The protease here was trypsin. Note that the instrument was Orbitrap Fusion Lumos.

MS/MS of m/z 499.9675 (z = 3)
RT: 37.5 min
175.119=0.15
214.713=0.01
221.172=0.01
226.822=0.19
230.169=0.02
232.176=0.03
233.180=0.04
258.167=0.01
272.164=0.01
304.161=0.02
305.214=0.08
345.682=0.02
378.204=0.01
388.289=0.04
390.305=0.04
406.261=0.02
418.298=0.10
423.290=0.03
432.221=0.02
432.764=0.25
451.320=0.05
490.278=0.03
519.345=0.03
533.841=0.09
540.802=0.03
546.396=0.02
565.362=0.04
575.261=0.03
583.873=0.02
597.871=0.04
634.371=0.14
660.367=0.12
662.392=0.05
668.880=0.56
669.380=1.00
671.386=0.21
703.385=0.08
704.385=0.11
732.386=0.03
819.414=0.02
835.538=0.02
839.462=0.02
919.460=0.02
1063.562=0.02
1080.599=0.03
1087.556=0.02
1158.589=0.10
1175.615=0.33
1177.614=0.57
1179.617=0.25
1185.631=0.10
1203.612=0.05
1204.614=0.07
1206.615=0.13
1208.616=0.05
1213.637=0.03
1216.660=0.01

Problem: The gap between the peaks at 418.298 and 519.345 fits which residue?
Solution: A difference of 101.047 is observed; it matches threonine (T), residue mass 101.048.

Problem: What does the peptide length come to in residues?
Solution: The peptide has 7 residues.

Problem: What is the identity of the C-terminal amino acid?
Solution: Residue: arginine (R).

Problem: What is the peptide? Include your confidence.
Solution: [+304.2071]-ITDK[+304.2071]QER - high, 99%

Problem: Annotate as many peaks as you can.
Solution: 175.119 -> y1; 304.161 -> y2; 432.221 -> y3; 432.764 -> y4^2+; 490.278 -> y5^2+; 1080.599 -> y6; 540.802 -> y6^2+; 418.298 -> b1; 519.345 -> b2; 634.371 -> b3; 533.841 -> b4^2+; 597.871 -> b5^2+; 662.392 -> b6^2+; 1063.562 -> y6-NH3; 390.305 -> a1; 305.214 -> whole tag

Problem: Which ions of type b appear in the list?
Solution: b1, b2, b3, b4, b5 and b6.

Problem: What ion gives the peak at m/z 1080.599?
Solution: What appears at m/z 1080.599 is y6, namely the last 6 residues (TDKQER), charge 1+.